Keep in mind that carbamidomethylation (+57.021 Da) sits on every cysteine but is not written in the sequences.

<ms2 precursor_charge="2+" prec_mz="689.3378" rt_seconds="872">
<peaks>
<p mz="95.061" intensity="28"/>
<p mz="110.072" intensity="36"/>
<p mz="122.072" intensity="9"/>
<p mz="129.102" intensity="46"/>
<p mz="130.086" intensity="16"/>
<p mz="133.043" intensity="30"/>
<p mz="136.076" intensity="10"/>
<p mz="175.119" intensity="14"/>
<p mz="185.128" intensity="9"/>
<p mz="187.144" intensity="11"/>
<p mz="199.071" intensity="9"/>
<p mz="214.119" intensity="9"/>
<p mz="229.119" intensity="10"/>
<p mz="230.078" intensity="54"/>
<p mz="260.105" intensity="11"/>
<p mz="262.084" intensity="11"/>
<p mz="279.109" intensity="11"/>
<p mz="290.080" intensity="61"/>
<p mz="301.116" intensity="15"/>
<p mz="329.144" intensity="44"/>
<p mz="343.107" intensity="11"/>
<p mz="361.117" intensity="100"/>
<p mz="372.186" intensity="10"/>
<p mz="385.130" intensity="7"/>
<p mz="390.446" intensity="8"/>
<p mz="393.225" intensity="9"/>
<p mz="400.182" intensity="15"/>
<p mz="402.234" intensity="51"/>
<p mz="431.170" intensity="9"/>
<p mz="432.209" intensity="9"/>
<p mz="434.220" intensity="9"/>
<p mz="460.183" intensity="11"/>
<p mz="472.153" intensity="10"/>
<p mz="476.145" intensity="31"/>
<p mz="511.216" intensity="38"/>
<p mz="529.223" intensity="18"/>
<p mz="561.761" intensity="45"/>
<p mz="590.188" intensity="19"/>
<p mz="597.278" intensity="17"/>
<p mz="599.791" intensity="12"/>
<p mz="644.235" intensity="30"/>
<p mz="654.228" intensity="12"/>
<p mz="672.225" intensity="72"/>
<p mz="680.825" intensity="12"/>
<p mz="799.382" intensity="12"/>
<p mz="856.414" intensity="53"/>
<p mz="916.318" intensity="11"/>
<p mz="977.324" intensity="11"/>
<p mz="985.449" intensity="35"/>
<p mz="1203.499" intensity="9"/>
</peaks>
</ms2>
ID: LAAHEGHVECVR
Estimated probability: 99%
Formula: C57H92N20O18S
Mass error: -0.6 ppm
Share of listed intensity explained: 25%
Bond coverage: 7 of 11
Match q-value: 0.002
Source protein: Ankyrin repeat protein 3 (GL50803_0012139, A8B9H1)
Location: 635-646
Species: Giardia intestinalis
Observed mass: 1376.661 Da
Order not fixed by the main ion series: L1-A2, H7-E9, C10-V11
Fragment assignments: [(856.414, "y7"), (561.761, "y9^2+"), (110.072, "imm H"), (985.449, "y8"), (133.043, "imm C(cam)"), (597.278, "y10^2+"), (175.119, "y1"), (799.382, "y6"), (680.825, "prec-NH3^2+"), (185.128, "b2"), (393.225, "b4"), (434.220, "y3")]

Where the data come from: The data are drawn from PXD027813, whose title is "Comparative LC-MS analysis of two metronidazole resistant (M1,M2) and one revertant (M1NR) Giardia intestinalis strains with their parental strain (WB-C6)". Taxon: Giardia lamblia ATCC 50803. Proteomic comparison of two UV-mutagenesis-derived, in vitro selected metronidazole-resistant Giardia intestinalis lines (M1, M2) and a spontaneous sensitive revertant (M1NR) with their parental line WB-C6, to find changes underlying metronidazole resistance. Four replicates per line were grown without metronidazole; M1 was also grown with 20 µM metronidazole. Sample conditions: material: trophozoite cells; medium: TYI-S-33; strain: WB-C6; genotype: parental, metronidazole sensitive. Enzyme used for proteolysis: trypsin. For these measurements the instrument was Q Exactive Plus and fragmentation was done by HCD.